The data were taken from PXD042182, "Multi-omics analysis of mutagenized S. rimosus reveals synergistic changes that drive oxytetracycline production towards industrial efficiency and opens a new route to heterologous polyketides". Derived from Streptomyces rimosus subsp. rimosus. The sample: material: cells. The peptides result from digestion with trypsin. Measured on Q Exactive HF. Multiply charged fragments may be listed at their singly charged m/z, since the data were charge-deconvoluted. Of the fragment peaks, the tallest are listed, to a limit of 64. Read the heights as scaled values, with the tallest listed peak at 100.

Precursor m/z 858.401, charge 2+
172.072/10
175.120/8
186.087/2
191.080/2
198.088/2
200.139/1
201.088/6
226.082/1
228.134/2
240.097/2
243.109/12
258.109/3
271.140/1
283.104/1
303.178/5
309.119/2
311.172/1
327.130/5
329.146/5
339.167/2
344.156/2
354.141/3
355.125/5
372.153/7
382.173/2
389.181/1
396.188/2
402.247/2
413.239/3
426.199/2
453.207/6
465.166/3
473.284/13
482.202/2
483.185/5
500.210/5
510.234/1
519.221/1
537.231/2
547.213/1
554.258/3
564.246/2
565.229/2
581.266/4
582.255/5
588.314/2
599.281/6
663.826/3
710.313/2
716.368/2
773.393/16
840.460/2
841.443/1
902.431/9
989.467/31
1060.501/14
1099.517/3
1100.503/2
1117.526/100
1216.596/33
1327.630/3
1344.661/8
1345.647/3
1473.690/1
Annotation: {"y1 +R": 175.120, "y2 +Q": 303.178, "y3 +V": 402.247, "y4 +A": 473.284, "y5 +D": 588.314, "y6 +Q": 716.368, "y7 +G": 773.393, "y8 +E": 902.431, "y9 +S": 989.467, "y10 +A": 1060.501, "y11 +G": 1117.526, "y12 +V": 1216.596, "y13 +Q": 1344.661, "y14 +E": 1473.690, "b2 +GN": 172.072, "b3 +A": 243.109, "b4 +E": 372.153, "b5 +Q": 500.210, "b6 +V": 599.281, "y11-H2O": 1099.517, "y11-NH3": 1100.503, "y13-NH3": 1327.630, "y13-H2O++": 663.826, "b3-NH3": 226.082, "b4-H2O": 354.141, "b4-NH3": 355.125, "b5-H2O": 482.202, "b5-NH3": 483.185, "b6-H2O": 581.266, "b6-NH3": 582.255, "b8-NH3": 710.313, "a4": 344.156, "int(NA)": 186.087, "int(QV-CO)": 200.139, "int(AE)": 201.088, "int(QV)": 228.134, "int(EQ-H2O)": 240.097, "int(EQ)": 258.109, "int(AEQ)": 329.146}
Putative peptide: GNAEQVGASEGQDAVQR
Assignment confidence: secure
Modifications: none; Chemical formula: C67H110N24O29; Intensity explained: 87%; Protein: Rv2525c-like glycoside hydrolase-like domain-containing protein (SRIMR7_18870, A0ABY3Z380); Position in protein: 132-148; Protein's organism: Streptomyces rimosus; Observed mass: 1714.787 Da; Residues the ladder does not order: G1-N2